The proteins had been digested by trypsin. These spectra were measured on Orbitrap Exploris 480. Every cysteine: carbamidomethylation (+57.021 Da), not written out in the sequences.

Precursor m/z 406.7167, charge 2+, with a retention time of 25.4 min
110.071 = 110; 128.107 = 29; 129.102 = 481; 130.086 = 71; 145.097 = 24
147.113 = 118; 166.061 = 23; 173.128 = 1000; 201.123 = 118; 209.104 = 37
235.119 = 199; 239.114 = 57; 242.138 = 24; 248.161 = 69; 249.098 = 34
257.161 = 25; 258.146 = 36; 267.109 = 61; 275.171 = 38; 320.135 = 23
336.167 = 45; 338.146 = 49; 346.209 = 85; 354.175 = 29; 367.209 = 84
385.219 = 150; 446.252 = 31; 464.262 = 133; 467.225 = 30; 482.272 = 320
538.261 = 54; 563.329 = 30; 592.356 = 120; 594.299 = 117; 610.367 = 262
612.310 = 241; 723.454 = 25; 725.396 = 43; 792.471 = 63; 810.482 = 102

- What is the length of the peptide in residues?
  The peptide is 7 residues long.

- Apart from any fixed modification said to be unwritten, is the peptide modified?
  No modifications to list.

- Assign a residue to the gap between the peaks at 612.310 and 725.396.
  The peaks are 113.086 apart, matching leucine or isoleucine (L/I) with residue mass 113.084.

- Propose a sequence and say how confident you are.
  * SLEHAQK - 0.99

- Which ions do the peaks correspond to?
  immonium H at 110.071 | y1-H2O at 129.102 | y1-NH3 at 130.086 | y1 at 147.113 | a2 at 173.128 | b2 at 201.123 | internal HA at 209.104 | internal EH-CO at 239.114 | y4^2+ at 242.138 | internal EH-H2O at 249.098 | y2-H2O at 257.161 | y2-NH3 at 258.146 | internal EH at 267.109 | y2 at 275.171 | internal EHA-H2O at 320.135 | internal EHA at 338.146 | y3 at 346.209 | b4 at 467.225 | b5 at 538.261 | y5-H2O at 594.299 | y5 at 612.310 | y6 at 725.396

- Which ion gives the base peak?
  m/z 173.128 is due to a2, that is, the first 2 residues (SL), charge 1+, minus CO.

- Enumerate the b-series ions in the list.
  b2, b4 and b5.